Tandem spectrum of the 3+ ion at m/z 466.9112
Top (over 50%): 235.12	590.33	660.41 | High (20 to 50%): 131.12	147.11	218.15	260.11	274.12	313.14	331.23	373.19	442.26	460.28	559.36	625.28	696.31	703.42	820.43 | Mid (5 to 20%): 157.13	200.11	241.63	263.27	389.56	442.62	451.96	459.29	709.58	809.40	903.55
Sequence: PHFQDALMQLAK, 99%
Mods: none
Elemental formula: C63H99N17O17S
Monoisotopic mass: 1397.7126 Da
Precursor mass error: -0.6 ppm
Share of listed intensity explained: 55%
Taxon: Homo sapiens
Precursor neutral mass: 1397.712 Da
Order taken from the database: P1-H2, F3-D5
Assignments: y5 = 590.33 | b2 = 235.12 | internal MQ = 260.11 | y2 = 218.15 | b5^2 = 313.14 | b5 = 625.28 | b6 = 696.31 | y6 = 703.42 | internal LMQ = 373.19 | y3 = 331.23 | y1 = 147.11 | y4-NH3 = 442.26 | b7 = 809.40 | y4 = 459.29

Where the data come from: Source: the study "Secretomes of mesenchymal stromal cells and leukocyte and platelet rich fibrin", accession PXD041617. The sample derives from Homo sapiens. Conditioned media (48 h supplement-free culture or L-PRF), 3 kDa ultrafiltration, BCA assay, 10 µg protein trypsin digested; 0.5 µg peptides on Ultimate 3000 nano-LC with Orbitrap Exploris 480, label-free quantitation. Sample details: material: L-PRF conditioned medium; extract: conditioned medium, 3 kDa ultrafiltration. The proteins underwent trypsin digestion. Which fragmentation method? HCD.